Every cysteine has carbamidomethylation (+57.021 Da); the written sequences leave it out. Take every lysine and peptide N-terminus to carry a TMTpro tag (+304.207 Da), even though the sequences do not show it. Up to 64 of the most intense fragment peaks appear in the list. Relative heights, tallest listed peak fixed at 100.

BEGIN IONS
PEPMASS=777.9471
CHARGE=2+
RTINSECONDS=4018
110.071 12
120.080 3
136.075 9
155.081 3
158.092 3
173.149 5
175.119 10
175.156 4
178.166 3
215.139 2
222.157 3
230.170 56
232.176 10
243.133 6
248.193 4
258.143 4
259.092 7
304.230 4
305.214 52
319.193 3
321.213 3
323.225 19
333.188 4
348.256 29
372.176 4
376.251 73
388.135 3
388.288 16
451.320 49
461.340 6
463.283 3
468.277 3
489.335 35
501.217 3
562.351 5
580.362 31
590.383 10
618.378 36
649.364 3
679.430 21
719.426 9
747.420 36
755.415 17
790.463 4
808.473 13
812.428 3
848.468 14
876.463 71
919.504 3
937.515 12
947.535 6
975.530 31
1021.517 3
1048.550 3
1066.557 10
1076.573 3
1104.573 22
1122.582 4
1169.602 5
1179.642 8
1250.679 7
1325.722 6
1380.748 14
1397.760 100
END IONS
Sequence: ALEEEVEK (prob. 99%)
Bond coverage: 7 of 7
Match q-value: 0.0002
Organism: Mus musculus
Stretches of unproven order: none
Labelled peaks: b1 (376.251), b5 (876.463), intact tag (305.214), y1 (451.320), b3 (618.378), b4 (747.420), b2 (489.335), b6 (975.530), y2 (580.362), a1 (348.256), b7 (1104.573), y3 (679.430), a5 (848.468), y4 (808.473), y5 (937.515), a3 (590.383), y6 (1066.557), a4 (719.426), y7 (1179.642), EE internal (259.092), a2 (461.340), a6 (947.535), LE internal (243.133), y2-H2O (562.351), y4-H2O (790.463), LEE internal (372.176), y6-H2O (1048.550), a7 (1076.573), y5-H2O (919.504), LEEE internal (501.217), EEE internal (388.135), LE-CO internal (215.139)

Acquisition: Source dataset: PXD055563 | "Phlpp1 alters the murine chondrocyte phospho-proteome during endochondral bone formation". Origin (species): Mus musculus. Experimental condition: material: chondrocytes; extract: total protein (unenriched); fraction: 03. The sample was digested using trypsin. Spectra were acquired on Orbitrap Fusion Lumos.